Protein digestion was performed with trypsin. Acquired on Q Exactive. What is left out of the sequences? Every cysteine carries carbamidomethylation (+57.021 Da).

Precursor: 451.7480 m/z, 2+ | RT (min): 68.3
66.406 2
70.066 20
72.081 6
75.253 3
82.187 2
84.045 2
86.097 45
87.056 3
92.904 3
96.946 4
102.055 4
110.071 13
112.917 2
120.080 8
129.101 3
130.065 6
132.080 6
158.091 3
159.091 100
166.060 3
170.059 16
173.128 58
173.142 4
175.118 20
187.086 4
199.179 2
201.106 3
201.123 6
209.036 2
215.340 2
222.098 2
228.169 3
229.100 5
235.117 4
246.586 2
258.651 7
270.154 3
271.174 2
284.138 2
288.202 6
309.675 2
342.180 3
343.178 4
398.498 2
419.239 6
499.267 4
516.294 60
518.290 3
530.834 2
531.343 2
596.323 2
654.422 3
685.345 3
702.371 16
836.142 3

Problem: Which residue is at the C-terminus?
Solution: That is arginine (R).

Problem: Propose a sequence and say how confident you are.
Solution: SLWPMLR
Chance of being right: 99%

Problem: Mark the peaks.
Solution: {"imm. P": 70.066, "imm. L/I": 86.097, "y1-NH3": 158.091, "imm. W": 159.091, "a2": 173.128, "y1": 175.118, "int. PM-CO": 201.106, "b2": 201.123, "int. PM": 229.100, "y4^2+": 258.651, "y2-NH3": 271.174, "int. WP": 284.138, "y2": 288.202, "int. PML": 342.180, "y5-NH3^2+": 343.178, "y3": 419.239, "y4-NH3": 499.267, "y4": 516.294, "y5-NH3": 685.345, "y5": 702.371}

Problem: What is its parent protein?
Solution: Nucleotidyl transferase AbiEii/AbiGii toxin family protein (NITMOv2_4336, A0A0K2GJ99), residues 15 to 21.

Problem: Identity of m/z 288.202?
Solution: m/z 288.202 is assigned as y2, that is, the last 2 residues (LR), charge 1+.

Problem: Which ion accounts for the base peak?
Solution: m/z 159.091 is assigned as imm. W, that is, the immonium ion of tryptophan.